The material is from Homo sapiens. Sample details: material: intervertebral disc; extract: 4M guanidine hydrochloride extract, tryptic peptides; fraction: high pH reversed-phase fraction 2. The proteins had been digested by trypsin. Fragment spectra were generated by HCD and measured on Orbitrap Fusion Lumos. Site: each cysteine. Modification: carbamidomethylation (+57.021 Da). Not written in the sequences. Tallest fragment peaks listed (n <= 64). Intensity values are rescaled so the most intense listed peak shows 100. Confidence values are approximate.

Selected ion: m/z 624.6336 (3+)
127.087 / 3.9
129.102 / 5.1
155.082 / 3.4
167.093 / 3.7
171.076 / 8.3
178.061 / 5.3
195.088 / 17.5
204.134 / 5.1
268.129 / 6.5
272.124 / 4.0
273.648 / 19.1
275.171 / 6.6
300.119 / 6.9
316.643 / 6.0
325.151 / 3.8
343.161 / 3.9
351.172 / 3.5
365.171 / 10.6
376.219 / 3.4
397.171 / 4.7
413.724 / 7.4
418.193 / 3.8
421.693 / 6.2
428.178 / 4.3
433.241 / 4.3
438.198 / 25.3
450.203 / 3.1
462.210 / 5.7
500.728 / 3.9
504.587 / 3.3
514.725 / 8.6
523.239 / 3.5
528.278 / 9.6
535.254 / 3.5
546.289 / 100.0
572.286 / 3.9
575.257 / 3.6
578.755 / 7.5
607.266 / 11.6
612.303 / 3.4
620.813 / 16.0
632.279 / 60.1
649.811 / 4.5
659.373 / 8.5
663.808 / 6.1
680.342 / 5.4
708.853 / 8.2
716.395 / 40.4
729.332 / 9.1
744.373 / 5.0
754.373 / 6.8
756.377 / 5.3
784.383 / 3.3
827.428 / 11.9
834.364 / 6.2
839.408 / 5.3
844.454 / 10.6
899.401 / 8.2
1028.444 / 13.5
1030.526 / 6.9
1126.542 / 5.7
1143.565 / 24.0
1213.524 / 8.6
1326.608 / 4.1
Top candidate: GHP(ox)GPP(ox)GPP(ox)GEQGLP(ox)GTAGK
Confidence in the match: 70%
Precursor neutral mass: 1870.879 Da
Peak labels: 127.087 int GP-CO; 129.102 y1-H2O; 155.082 int GP; 167.093 a2; 171.076 int P(ox)G; 195.088 b2; 204.134 y2; 268.129 int P(ox)GP; 272.124 int P(ox)GT; 273.648 y6^2; 275.171 y3; 300.119 int P(ox)GE; 316.643 b7^2; 325.151 int GPP(ox)G; 343.161 int P(ox)GTA; 365.171 b8^2; 376.219 y4; 397.171 int PP(ox)GE; 413.724 y9-H2O^2; 421.693 b9^2; 428.178 int P(ox)GEQ; 433.241 y5; 438.198 int P(ox)GPP(ox)G; 450.203 b10^2; 462.210 b5; 514.725 b11^2; 528.278 y6-H2O; 535.254 int P(ox)GPP(ox)GP; 546.289 y6; 572.286 y12^2; 575.257 b6; 578.755 b12^2; 607.266 b13^2; 612.303 y13-NH3^2; 620.813 y13^2; 632.279 b7; 659.373 y7; 663.808 b14^2; 716.395 y8; 729.332 b8; 754.373 y16^2; 827.428 y9-NH3; 839.408 y18^2; 844.454 y9; 899.401 b10; 1028.444 b11; 1030.526 y11; 1126.542 y12-NH3; 1143.565 y12; 1213.524 b13; 1326.608 b14